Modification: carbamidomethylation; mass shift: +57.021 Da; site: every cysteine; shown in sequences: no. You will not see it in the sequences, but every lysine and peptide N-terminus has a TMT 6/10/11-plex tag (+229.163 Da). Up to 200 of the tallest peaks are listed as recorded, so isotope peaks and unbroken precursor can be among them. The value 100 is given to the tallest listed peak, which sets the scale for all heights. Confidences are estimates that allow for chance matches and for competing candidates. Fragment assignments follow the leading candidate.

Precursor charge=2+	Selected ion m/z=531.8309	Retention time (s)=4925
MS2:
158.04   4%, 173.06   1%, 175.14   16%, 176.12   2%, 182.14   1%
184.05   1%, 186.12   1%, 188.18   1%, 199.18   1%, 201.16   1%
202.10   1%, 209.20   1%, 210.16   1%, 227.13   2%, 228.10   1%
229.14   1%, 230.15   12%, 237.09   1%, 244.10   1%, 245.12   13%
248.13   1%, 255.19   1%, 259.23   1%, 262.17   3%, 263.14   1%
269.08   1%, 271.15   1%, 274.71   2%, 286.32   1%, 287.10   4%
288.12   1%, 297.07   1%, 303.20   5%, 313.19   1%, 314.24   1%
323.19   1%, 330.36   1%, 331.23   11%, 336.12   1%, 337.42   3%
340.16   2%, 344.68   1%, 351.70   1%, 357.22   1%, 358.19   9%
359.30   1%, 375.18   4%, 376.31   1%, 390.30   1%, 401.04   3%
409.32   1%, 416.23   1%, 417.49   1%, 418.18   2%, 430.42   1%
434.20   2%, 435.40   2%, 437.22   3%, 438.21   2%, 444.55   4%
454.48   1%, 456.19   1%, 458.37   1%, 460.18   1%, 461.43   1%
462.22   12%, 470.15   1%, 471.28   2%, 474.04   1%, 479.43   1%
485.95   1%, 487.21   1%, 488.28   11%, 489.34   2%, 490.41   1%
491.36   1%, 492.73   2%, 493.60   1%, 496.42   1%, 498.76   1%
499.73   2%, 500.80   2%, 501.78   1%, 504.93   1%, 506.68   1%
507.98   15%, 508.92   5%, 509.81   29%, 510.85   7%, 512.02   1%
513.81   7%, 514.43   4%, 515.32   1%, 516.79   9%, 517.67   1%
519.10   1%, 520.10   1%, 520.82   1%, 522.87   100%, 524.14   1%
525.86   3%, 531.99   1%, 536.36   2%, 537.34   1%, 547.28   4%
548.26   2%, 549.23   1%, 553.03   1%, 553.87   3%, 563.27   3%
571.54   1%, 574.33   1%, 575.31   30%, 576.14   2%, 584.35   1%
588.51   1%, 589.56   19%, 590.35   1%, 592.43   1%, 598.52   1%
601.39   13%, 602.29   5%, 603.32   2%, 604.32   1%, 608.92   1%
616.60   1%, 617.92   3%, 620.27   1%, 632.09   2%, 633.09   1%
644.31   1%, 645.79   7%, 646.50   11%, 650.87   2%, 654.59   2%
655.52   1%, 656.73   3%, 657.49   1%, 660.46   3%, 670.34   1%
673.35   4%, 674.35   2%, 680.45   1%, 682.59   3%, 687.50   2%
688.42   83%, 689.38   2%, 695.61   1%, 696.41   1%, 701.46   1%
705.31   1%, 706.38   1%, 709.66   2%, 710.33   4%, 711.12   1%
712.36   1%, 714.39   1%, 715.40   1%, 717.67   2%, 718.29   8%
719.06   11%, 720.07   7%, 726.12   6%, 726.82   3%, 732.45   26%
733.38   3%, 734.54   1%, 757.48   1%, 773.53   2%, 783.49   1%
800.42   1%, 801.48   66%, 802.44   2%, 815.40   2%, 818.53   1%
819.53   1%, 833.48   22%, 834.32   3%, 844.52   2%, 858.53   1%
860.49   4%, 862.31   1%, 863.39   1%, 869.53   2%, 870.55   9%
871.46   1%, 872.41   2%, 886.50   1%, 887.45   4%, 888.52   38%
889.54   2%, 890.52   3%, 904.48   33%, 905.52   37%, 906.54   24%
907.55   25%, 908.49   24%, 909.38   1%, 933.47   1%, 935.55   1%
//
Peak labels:
mz,ion
175.14,y1 +R
262.17,y2 +S
375.18,y3 +L
488.28,y4 +L
601.39,y5 +L
732.45,y6 +M
331.23,b1 +T
462.22,b2 +M
575.31,b3 +L
688.42,b4 +L
801.48,b5 +L
888.52,b6 +S
158.04,y1-NH3
358.19,y3-NH3
471.28,y4-NH3
870.55,b6-H2O
303.20,a1
434.20,a2
547.28,a3
660.46,a4
773.53,a5
860.49,a6
245.12,y2-NH3 or y4^2
522.87,precursor-H2O^2
359.30,y3-NH3+i
376.31,y3+i
489.34,y4+i
576.14,b3+i
602.29,y5+i
689.38,b4+i
733.38,y6+i
802.44,b5+i
871.46,b6-H2O+i
889.54,b6+i
Best candidate: TMLLLSR [99%]
Formula: C44[13C]4H88N11[15N]O12S; Calculated monoisotopic mass: 1061.6470 Da; Bond coverage: 6 of 6; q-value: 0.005; Source protein: Double-stranded RNA-specific adenosine deaminase (ADAR, P55265); Stretches of unproven order: none

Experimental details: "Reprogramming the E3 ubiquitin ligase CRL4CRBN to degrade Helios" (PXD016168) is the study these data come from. Sample origin: Homo sapiens. Recorded for this sample: run type: fraction series; strain: Jurkat; material: cells; health: T-cell acute lymphoblastic leukemia cell line; time: 4 hours; tmt channels: vehicle (DMSO) x3, ALV1 1 µM, ALV2 1 µM; fraction: 6. Peptides were generated by digestion with trypsin. Fragmentation by CID; spectra measured on Orbitrap Fusion Lumos. Fragment tolerance: 0.5 m/z.